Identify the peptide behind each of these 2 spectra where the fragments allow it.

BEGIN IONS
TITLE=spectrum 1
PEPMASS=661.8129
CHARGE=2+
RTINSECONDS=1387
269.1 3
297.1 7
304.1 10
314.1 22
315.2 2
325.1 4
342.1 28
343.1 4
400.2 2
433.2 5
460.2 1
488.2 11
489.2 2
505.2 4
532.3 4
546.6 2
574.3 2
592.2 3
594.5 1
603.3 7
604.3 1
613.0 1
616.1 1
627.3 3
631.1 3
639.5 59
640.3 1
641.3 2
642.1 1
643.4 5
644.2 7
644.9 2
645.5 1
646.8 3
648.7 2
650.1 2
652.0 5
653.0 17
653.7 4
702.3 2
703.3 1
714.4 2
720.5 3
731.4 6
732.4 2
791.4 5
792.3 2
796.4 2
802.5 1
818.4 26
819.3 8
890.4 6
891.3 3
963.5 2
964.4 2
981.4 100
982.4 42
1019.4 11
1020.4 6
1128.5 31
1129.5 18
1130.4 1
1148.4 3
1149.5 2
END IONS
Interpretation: H(+57.02)FYSQAVEER
Est. probability: 65%
Alternatives: (+57.02)-HFYSQAVEER (confidence 25%)
The site of the modification is ambiguous.
Fragment annotation, assuming the first: 304.1: y(2), 433.2: y(3), 532.3: y(4), 603.3: y(5), 731.4: y(6), 818.4: y(7), 981.4: y(8), 1128.5: y(9), 342.1: b(2), 505.2: b(3), 592.2: b(4), 791.4: b(6), 890.4: b(7), 1019.4: b(8), 1148.4: b(9), 964.4: y(8)-NH3, 325.1: b(2)-NH3, 488.2: b(3)-NH3, 574.3: b(4)-H2O, 702.3: b(5)-H2O, 314.1: a(2), 653.0: prec-H2O^2, 489.2: b(3)-NH3 isotope, 604.3: y(5) isotope, 732.4: y(6) isotope, 792.3: b(6) isotope, 819.3: y(7) isotope, 891.3: b(7) isotope, 982.4: y(8) isotope, 1020.4: b(8) isotope, 1129.5: y(9) isotope, 1149.5: b(9) isotope

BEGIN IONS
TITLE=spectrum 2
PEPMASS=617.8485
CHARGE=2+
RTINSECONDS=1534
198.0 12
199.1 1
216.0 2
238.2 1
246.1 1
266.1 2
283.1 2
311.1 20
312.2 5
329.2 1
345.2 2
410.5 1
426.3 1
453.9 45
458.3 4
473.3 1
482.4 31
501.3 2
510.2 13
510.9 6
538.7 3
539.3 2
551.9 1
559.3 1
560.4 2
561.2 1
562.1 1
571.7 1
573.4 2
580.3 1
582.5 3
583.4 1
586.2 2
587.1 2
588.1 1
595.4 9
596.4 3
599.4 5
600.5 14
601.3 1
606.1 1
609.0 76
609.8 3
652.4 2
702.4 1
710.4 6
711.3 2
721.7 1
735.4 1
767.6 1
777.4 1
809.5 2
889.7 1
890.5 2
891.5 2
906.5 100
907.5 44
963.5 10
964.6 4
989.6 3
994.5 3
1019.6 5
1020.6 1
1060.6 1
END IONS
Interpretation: (+57.02)-GTIPVDHIVAR
Est. probability: 60%
Alternatives: none
Fragment annotation: 345.2: y(3), 458.3: y(4), 595.4: y(5), 710.4: y(6), 809.5: y(7), 906.5: y(8), 453.9: y(8)^2, 1019.6: y(9), 510.2: y(9)^2, 216.0: b(2), 890.5: b(8), 989.6: b(9), 198.0: b(2)-H2O, 311.1: b(3)-H2O, 609.0: prec-H2O^2, 596.4: y(5) isotope, 711.3: y(6) isotope, 891.5: b(8) isotope, 907.5: y(8) isotope, 1020.6: y(9) isotope

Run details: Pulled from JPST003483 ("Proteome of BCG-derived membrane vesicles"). Source species: Mycobacterium tuberculosis variant bovis BCG. Protein cleavage by trypsin. Mass spectrometer: LTQ Orbitrap Velos Pro. Fragment masses are of low resolution, good to about 0.5 m/z.